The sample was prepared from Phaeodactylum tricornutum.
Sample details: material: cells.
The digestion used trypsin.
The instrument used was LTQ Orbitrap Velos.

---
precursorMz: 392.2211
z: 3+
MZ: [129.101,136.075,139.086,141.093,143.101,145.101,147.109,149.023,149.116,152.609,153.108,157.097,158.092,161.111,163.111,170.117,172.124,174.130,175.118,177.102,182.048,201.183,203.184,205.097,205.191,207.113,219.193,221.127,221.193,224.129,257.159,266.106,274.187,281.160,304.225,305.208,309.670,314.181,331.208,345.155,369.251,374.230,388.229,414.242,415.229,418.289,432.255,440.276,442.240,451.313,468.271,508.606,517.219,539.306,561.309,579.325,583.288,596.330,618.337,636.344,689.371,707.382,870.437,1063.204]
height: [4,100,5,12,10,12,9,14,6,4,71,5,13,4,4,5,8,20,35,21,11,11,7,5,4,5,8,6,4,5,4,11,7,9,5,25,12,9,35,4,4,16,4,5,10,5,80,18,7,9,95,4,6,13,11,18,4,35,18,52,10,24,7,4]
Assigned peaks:
m/z 136.075: imm(Y)
m/z 468.271: b1
m/z 432.255: y4
m/z 636.344: y6
m/z 175.118: y1
m/z 331.208: y3
m/z 596.330: b3
m/z 707.382: y7
m/z 177.102: internal GF-CO
m/z 579.325: y5
m/z 440.276: a1
m/z 618.337: y6-H2O
m/z 539.306: b2
m/z 158.092: y1-NH3
m/z 309.670: y6-H2O(2+)
m/z 561.309: y5-H2O
m/z 689.371: y7-H2O
m/z 415.229: y4-NH3
m/z 314.181: y3-NH3
m/z 281.160: y5-H2O(2+)
m/z 274.187: y2
m/z 414.242: y4-H2O
m/z 157.097: internal GV
m/z 205.097: internal GF
m/z 129.101: internal GV-CO
m/z 257.159: y2-NH3
Leading candidate: [+304.2054]-YAGFTGVR
Est. probability: 0.99
Also possible: none found
Calculated monoisotopic mass: 1173.6449 Da
Mass error: -2.9 ppm
Explained intensity: 65%
Cleavages seen: 7 of 7
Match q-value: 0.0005
Source protein: Aminotransferase class I/classII large domain-containing protein (PHATRDRAFT_22909, B7G959)
Protein positions: 286-293
Taxon: Phaeodactylum tricornutum
Observed mass: 1173.641 Da
Order not shown by the fragments: none